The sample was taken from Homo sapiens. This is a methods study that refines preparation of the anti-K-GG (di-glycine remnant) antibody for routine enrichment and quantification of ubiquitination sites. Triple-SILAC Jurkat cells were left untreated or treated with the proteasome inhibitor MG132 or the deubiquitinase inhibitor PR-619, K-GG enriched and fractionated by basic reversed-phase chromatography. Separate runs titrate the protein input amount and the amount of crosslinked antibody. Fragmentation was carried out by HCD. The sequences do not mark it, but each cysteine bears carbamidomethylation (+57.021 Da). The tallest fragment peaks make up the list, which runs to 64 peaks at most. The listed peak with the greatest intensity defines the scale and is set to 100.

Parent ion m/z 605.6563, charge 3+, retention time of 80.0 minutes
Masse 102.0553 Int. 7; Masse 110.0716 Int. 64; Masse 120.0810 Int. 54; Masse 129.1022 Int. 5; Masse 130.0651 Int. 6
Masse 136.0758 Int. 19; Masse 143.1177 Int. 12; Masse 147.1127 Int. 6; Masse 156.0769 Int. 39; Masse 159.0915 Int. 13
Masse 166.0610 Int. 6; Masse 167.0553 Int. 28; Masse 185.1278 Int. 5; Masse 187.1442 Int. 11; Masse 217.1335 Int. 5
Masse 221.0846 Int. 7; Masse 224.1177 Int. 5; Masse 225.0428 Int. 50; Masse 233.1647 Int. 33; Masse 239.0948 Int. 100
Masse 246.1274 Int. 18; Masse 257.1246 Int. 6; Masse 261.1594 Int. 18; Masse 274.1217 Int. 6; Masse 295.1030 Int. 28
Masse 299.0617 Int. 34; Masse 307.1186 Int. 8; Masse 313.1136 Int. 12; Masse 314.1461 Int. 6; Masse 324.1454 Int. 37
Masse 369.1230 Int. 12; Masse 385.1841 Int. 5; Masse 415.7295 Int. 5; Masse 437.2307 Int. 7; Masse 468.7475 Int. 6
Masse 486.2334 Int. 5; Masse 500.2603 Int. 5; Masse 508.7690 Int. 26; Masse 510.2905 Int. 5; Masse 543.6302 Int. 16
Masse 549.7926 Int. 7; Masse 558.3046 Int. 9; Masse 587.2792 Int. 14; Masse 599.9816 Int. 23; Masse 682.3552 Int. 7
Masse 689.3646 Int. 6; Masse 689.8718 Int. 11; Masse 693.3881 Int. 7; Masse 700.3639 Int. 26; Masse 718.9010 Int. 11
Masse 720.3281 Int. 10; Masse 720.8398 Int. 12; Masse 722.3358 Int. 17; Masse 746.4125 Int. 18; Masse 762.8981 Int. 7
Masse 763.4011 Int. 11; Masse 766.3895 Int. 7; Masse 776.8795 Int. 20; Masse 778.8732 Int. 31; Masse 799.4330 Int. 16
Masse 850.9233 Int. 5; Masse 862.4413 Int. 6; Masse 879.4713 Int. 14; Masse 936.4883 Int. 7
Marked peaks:
156.0769 → y1 +H
257.1246 → y2 +T
314.1461 → y3 +G
385.1841 → y4 +A
486.2334 → y5 +T
587.2792 → y6 +T
700.3639 → y7 +L
799.4330 → y8 +V
936.4883 → y9 +H
468.7475 → y9^2
689.8718 → y13^2
746.4125 → y14^2 +I
543.6302 → y15^3 +H
324.1454 → b2 +WH
437.2307 → b3 +I
766.3895 → b6 +DTI
879.4713 → b7 +L
508.7690 → b8^2 +H
558.3046 → b9^2 +V
682.3552 → y7-18
599.9816 → prec-17^3
110.0716 → immonium H
159.0915 → immonium W
Candidate sequences:
  WHIDTILHVLTTAGTH - almost certain, 99%
Calculated mass: 1813.9475 Da
Species: Homo sapiens